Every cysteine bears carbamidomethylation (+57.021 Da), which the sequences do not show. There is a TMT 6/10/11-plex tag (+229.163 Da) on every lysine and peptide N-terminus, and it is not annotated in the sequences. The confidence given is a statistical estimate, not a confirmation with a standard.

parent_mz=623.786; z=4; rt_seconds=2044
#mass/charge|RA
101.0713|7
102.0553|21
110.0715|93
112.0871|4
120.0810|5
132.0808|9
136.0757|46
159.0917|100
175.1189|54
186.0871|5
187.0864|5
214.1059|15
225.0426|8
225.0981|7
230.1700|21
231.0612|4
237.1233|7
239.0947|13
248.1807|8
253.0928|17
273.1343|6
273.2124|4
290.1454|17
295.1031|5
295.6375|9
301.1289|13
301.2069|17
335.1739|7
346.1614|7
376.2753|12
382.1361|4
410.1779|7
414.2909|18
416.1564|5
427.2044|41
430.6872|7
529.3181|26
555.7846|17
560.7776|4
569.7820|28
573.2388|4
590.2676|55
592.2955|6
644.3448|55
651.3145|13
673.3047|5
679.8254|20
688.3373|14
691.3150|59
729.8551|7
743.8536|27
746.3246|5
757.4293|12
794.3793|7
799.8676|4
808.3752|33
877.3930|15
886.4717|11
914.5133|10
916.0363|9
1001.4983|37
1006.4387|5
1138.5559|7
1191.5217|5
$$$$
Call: AIN[+0.9840]DLEDHYGQEWTYHDR
Estimated confidence: 0.99
Modifications: deamidation on N3
Theoretical neutral mass: 2491.1243 Da
Matched intensity: 87%
Protein match: Sodium/potassium-transporting ATPase subunit alpha (R4VGQ9)
Position in protein: 908-925
Neutral mass: 2491.115 Da
Residues whose order the peaks leave open: none
Annotation: Imm-Q 101.0713, Imm-E 102.0553, Imm-H 110.0715, Imm-R-NH3 112.0871, Imm-Y 136.0757, Imm-W 159.0917, y1 175.1189, internal-GQ 186.0871, y3++ 214.1059, internal-DH-CO 225.0981, whole tag 230.1700, internal-N[+0.9840]D 231.0612, internal-DH 253.0928, internal-HY-CO 273.1343, a1 273.2124, y2 290.1454, y4++ 295.6375, internal-HY 301.1289, b1 301.2069, y5++ 346.1614, internal-EDH 382.1361, y3-NH3 410.1779, b2 414.2909, internal-DHY 416.1564, y3 427.2044, y6-NH3++ 430.6872, b3 529.3181, b8-H2O++ 560.7776, b8++ 569.7820, y4-NH3 573.2388, y4 590.2676, b4 644.3448, b9++ 651.3145, y5-H2O 673.3047, b10++ 679.8254, y5 691.3150, b11++ 743.8536, y11++ 746.3246, b5 757.4293, b12-NH3++ 799.8676, b12++ 808.3752, y6 877.3930, b6 886.4717, b7 1001.4983, y7 1006.4387, b8 1138.5559, y9 1191.5217

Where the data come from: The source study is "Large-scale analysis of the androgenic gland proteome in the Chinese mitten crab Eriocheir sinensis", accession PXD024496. Sample: Eriocheir sinensis. Androgenic glands ground in liquid nitrogen, sonicated in lysis buffer, proteins digested; peptides likely fractionated and analysed by LC-MS/MS on a Q Exactive HF. The sample: material: androgenic gland. Digest: trypsin. Setup: Q Exactive HF, HCD.